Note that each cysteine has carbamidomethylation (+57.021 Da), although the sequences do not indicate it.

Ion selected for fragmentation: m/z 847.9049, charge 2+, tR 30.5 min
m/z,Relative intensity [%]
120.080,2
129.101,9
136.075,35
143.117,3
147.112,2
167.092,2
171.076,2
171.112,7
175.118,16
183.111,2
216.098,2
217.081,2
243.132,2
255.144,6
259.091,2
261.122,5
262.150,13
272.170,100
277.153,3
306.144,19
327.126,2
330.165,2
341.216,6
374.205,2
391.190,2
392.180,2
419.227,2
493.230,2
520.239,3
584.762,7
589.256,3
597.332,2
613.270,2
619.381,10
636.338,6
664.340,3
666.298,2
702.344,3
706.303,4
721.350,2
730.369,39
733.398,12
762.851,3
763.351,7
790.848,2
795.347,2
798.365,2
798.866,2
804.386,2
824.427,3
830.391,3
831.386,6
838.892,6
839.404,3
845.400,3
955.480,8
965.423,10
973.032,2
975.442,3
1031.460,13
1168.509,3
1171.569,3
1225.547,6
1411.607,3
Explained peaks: y1 at 175.118, y2 at 262.150, y3 at 391.190, y4 at 520.239, y6 at 730.369, y7 at 845.400, y9 at 1031.460, y10 at 1168.509, y10 2+ at 584.762, y11 at 1225.547, y11 2+ at 613.270, y13 at 1411.607, y13 2+ at 706.303, y14 2+ at 762.851, y15 2+ at 798.365, b2 at 171.112, b4 at 341.216, b7 at 664.340, b8 at 721.350, b10 at 965.423, a2 at 143.117, prec-H2O 2+ at 838.892, prec-NH3 2+ at 839.404, y15 2+ iso1 at 798.866
Best hit: VALGEGHGEDPLEESR [0.99]
Modifications: none; Formula: C70H111N21O28; Precursor mass error: +2.7 ppm; Matched intensity: 36%; Precursor neutral mass: 1693.795 Da; Residues the ladder does not order: P11-L12

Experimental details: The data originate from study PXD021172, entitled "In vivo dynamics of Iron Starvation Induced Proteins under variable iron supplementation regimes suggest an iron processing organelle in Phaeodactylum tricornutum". Sample organism: Phaeodactylum tricornutum. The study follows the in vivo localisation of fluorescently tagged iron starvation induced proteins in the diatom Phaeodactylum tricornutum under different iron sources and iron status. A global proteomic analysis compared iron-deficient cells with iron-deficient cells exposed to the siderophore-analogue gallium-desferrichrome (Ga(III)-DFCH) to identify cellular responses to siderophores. The sample: material: cells. Digestion was done with trypsin. The instrument was Q Exactive Plus.